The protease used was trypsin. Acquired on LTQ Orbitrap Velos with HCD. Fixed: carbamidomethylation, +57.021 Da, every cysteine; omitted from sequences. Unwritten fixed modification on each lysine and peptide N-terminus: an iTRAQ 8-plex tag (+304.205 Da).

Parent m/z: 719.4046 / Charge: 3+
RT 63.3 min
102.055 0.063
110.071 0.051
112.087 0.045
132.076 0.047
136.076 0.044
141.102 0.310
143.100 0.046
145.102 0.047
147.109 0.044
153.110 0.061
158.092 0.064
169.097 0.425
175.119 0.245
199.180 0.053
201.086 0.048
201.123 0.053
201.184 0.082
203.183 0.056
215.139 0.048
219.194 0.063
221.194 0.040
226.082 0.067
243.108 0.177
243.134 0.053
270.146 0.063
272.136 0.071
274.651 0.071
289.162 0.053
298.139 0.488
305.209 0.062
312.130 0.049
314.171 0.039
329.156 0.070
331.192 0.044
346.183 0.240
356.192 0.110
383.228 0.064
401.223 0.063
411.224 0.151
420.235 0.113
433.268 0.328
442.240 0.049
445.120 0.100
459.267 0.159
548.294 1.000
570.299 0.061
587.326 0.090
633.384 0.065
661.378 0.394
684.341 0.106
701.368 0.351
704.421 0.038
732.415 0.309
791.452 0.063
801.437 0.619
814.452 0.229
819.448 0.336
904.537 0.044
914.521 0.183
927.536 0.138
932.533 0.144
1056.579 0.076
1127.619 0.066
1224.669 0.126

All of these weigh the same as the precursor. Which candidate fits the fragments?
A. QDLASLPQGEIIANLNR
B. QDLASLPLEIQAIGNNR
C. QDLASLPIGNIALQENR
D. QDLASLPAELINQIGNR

D.

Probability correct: 99%
Fragment ions:
- 548.294: b2
- 801.437: b5-H2O
- 298.139: PAE internal
- 169.097: PA internal
- 661.378: b3
- 701.368: y6
- 819.448: b5
- 433.268: b1
- 141.102: PA-CO internal
- 732.415: b4
- 175.119: y1
- 346.183: y3
- 814.452: y7
- 914.521: b6-H2O
- 243.108: NQ internal
- 459.267: y4
- 411.224: LPAE internal
- 932.533: b6
- 927.536: y8
- 1224.669: y11
- 356.192: INQ internal
- 684.341: y6-NH3
- 587.326: y5
- 1056.579: y9
- 272.136: y2-NH3
- 329.156: y3-NH3
- 1127.619: y10
- 633.384: a3
- 158.092: y1-NH3
- 791.452: a5
- 102.055: imm. E
- 305.209: tag ion
- 570.299: y5-NH3
- 243.134: EL internal
- 201.123: SL internal
- 289.162: y2
- 442.240: y4-NH3
- 201.086: AE internal
- 215.139: EL-CO internal
- 112.087: imm. R-NH3
- 904.537: a6
- 314.171: AEL internal
- 704.421: a4